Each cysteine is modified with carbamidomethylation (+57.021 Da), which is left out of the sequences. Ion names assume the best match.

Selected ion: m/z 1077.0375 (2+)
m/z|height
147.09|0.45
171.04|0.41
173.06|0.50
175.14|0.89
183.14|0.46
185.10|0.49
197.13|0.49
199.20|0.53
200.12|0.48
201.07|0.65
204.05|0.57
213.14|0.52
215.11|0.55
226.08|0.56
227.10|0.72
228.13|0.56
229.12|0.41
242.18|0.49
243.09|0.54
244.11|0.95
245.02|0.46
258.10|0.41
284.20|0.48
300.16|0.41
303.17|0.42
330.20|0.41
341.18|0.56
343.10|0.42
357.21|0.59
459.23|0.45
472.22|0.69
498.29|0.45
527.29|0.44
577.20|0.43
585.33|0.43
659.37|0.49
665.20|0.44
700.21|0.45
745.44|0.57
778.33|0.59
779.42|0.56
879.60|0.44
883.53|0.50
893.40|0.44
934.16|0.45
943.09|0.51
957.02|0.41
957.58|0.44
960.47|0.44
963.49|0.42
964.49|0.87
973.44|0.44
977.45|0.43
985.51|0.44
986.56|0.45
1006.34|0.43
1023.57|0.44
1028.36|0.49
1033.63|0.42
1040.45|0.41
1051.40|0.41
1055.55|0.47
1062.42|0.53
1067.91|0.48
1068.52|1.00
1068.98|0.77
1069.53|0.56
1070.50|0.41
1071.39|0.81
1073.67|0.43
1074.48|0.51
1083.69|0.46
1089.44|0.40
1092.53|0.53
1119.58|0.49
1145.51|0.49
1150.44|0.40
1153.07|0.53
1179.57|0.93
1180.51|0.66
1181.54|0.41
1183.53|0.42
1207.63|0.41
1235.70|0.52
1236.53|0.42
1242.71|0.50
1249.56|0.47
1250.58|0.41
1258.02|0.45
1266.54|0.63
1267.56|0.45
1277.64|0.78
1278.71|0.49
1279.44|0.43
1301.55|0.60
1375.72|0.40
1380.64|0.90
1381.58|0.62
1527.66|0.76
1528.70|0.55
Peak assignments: {"175.14": "y1", "303.17": "y3", "665.20": "y7", "778.33": "y8", "893.40": "y9", "964.49": "y10", "1092.53": "y11", "1179.57": "y12", "1266.54": "y13", "1380.64": "y14", "1527.66": "y15", "171.04": "b2", "1375.72": "b13", "242.18": "a3", "1067.91": "precursor-H2O++", "1180.51": "y12 iso1", "1267.56": "y13 iso1", "1381.58": "y14 iso1", "1528.70": "y15 iso1"}
Putative IDs:
1. LGVQDLFNSSKADLSGMSGAR 99%
Elemental formula: C90H149N27O32S
Theoretical neutral mass: 2152.0583 Da
Mass error: +1.0 ppm
Share of listed intensity explained: 22%
Source protein: Leukocyte elastase inhibitor (SERPINB1, P30740)
Protein positions: 291-311
Precursor neutral mass: 2152.060 Da

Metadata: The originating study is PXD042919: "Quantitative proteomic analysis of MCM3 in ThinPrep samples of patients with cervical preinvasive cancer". Sample species: Homo sapiens. Sample details: material: cervical cytology cells (ThinPrep liquid-based sample); method: Orbitrap Fusion, DDA. The proteins had been digested by trypsin. Expect fragment mass errors of up to 0.5 m/z.